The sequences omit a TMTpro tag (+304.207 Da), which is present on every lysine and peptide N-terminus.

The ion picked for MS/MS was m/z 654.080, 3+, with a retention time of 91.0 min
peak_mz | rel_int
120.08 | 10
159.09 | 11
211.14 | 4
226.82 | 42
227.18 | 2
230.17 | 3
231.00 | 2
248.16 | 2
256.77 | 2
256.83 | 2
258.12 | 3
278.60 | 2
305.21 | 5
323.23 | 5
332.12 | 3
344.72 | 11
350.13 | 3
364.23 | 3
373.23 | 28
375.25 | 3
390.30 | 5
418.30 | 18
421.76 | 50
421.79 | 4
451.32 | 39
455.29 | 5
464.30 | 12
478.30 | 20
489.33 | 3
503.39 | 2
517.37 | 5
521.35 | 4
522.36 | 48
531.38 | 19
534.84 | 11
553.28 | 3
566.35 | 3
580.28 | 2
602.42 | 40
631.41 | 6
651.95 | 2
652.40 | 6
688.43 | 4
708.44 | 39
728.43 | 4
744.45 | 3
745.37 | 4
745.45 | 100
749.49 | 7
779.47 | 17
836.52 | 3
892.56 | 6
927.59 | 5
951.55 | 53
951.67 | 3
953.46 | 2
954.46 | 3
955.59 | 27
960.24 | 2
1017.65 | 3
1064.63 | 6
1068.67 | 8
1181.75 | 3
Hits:
1. IVNGGPLLLAWAK (prob. 0.99)
Monoisotopic mass: 1959.2166 Da
Share of listed intensity explained: 48%
Bond coverage: 11 of 12
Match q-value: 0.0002
Organism: Bdellovibrio bacteriovorus
Measured neutral mass: 1959.218 Da
Residues the ladder does not order: P6-L7
Fragment assignments: 745.45 = b5, 522.36 = y2, 451.32 = y1, 708.44 = y3, 955.59 = b7, 418.30 = b1, 779.47 = y4, 159.09 = Imm-W, 1068.67 = b8, 631.41 = b3, 892.56 = y5, 305.21 = tag ion, 517.37 = b2, 390.30 = a1, 927.59 = a7, 688.43 = b4, 211.14 = int PL, 728.43 = b5-NH3, 258.12 = int AW, 1181.75 = b9, 227.18 = int LL

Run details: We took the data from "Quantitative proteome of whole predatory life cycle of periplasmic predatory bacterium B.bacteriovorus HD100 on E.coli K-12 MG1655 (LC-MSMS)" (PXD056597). Sample origin: Bdellovibrio bacteriovorus HD100. The sample: strain: HD100 and K-12 MG1655; material: cell pellet; genotype: wild type; medium: Ca/HEPES buffer. Proteins were digested with trypsin. Data were collected on Orbitrap Fusion Lumos.